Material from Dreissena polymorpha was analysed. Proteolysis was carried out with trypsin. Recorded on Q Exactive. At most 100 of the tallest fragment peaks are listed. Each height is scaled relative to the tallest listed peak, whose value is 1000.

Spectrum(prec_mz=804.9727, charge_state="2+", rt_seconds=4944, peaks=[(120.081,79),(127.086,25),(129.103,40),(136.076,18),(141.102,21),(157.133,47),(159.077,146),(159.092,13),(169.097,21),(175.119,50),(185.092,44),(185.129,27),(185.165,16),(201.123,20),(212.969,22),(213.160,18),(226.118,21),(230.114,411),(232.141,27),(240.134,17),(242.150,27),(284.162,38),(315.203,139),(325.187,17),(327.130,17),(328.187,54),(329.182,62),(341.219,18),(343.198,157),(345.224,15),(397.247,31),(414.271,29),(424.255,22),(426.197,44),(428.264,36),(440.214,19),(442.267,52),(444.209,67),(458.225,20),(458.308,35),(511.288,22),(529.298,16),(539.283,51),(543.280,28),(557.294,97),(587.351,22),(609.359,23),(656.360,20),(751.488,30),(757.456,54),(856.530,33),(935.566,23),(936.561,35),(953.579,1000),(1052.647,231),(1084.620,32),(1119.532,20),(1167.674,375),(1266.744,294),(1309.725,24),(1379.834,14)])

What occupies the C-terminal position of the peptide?
That is arginine (R).

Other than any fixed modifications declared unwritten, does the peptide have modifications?
Negative.

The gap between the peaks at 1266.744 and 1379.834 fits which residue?
The gap equals 113.090 and corresponds to leucine or isoleucine (L/I), which has a residue mass of 113.084.

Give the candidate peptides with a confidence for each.
TGAIVDVPVGLELLGR
Estimated confidence: 99%
Lower-ranked matches: n/a

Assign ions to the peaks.
157.133,internal AI-CO
159.077,b2
175.119,y1
185.129,internal AI
185.165,internal IV-CO
213.160,internal IV
230.114,b3
232.141,y2
242.150,internal GAI
315.203,a4
325.187,b4-H2O
328.187,internal IVD
341.219,internal GAIV
343.198,b4
345.224,y3
414.271,a5
424.255,b5-H2O
442.267,b5
458.308,y4
529.298,a6
539.283,b6-H2O
557.294,b6
587.351,y5
609.359,internal PVGLEL
656.360,b7
757.456,y7
856.530,y8
935.566,y9-H2O
936.561,y9-NH3
953.579,y9
1052.647,y10
1167.674,y11
1266.744,y12
1379.834,y13
Likely co-fragmented peptide: IWPQGEFPLIPVGR [z=2] - y4 428.264, y7 751.488, y10 1084.620, y12 1309.725